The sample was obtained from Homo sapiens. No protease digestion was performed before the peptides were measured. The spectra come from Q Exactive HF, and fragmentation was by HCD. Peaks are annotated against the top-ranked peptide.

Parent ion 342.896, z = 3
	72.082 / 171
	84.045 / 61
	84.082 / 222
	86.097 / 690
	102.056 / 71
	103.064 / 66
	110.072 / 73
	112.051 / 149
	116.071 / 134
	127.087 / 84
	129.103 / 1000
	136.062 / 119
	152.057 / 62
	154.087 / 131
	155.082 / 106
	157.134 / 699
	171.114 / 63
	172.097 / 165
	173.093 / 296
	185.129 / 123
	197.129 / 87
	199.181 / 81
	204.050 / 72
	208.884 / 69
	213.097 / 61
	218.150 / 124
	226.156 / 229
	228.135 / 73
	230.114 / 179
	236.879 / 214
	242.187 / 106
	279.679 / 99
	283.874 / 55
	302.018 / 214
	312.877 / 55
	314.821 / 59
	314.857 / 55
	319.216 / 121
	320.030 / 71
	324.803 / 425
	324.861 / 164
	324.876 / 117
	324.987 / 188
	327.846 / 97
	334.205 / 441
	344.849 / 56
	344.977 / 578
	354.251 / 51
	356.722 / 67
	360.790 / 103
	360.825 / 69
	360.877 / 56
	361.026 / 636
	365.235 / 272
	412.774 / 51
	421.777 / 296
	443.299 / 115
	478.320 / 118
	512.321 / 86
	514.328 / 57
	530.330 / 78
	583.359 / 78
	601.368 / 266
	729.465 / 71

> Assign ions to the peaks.
mz,ion
218.15,y2 +KA
443.30,y4 +PK
530.33,y5 +S
601.37,y6 +A
729.47,y7 +K
365.24,y7(2+)
421.78,y8(2+) +L
478.32,y9(2+) +L
319.22,y9(3+)
185.13,b2 +AL
512.32,y5-18
583.36,y6-18
356.72,y7-17(2+)
412.77,y8-18(2+)
157.13,a2
354.25,internal PKK
84.08,Imm-K-17
86.10,Imm-L/I

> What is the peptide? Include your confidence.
{"ALLKASPKKA": "almost certain, 99%"}